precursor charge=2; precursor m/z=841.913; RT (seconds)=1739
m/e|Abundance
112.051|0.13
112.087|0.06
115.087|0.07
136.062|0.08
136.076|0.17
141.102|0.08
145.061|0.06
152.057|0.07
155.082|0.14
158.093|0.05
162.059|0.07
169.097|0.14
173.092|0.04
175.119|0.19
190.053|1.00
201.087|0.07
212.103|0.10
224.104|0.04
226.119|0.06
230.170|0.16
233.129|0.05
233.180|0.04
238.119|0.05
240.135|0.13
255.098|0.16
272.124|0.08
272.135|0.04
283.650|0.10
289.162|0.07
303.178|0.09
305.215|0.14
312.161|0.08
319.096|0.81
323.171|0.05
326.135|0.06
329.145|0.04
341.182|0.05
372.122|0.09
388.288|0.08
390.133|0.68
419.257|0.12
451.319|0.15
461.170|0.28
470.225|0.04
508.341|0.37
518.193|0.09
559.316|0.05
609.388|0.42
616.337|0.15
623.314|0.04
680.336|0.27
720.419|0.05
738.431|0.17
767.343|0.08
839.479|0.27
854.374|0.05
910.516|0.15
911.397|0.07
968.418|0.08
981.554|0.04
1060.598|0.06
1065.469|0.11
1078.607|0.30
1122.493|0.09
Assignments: 141.10 -> int PA-CO | 145.06 -> int GS | 155.08 -> int AT-H2O | 162.06 -> a1 | 169.10 -> int PA | 173.09 -> int AT | 190.05 -> b1 | 201.09 -> int EA | 240.14 -> int PAA | 255.10 -> b2-CH4SO | 272.12 -> int EAA | 305.22 -> whole tag | 319.10 -> b2 | 326.14 -> b3-CH4SO | 329.15 -> int EAAG | 341.18 -> int PAAT | 372.12 -> b3-H2O | 390.13 -> b3 | 451.32 -> y1 | 461.17 -> b4 | 470.23 -> int PAATE | 508.34 -> y2 | 518.19 -> b5 | 609.39 -> y3 | 720.42 -> y4-H2O | 738.43 -> y4 | 839.48 -> y5 | 910.52 -> y6 | 981.55 -> y7 | 1060.60 -> y8-H2O | 1078.61 -> y8
Putative peptide: [Acetyl]-M[Oxidation]EAAGSPAATETGK[TMTpro]
Est. probability: 0.99
Competing matches: none in contention
Monoisotopic mass: 1681.8154 Da | Share of listed intensity explained: 68% | Bonds covered: 13 of 13 | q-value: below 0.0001 | From protein: Partner of Y14 and mago (PYM1, Q9BRP8) | Species: Homo sapiens | Measured neutral mass: 1681.811 Da | Residues the ladder does not order: none

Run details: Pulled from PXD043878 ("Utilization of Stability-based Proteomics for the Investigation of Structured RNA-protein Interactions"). Organism: Homo sapiens. Conditions of this sample: strain: LNCaP; material: nuclear lysate. The digest was prepared with trypsin. Instrument and fragmentation method: Orbitrap Exploris 480, HCD.